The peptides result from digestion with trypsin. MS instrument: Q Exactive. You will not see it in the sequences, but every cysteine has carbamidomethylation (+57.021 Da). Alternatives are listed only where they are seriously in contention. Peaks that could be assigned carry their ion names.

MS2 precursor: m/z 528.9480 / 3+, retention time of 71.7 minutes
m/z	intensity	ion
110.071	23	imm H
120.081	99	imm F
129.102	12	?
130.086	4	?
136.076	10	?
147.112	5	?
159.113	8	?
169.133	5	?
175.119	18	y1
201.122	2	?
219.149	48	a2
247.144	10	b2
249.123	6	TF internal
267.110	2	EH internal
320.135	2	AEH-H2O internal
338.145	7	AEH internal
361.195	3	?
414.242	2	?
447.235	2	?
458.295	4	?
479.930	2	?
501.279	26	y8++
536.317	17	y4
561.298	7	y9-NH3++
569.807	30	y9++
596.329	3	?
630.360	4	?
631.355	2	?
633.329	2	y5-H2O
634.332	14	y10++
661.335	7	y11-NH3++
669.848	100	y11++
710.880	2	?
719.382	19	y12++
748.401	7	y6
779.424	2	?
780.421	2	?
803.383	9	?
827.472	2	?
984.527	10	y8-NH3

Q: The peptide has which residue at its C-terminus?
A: Arginine, written R.

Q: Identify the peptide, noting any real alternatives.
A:
1) FVAEHPRPDTFIR (prob. 99%)

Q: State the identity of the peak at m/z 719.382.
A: At m/z 719.382: y12++, corresponding to the last 12 residues (VAEHPRPDTFIR), charge 2+.

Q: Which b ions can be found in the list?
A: b2.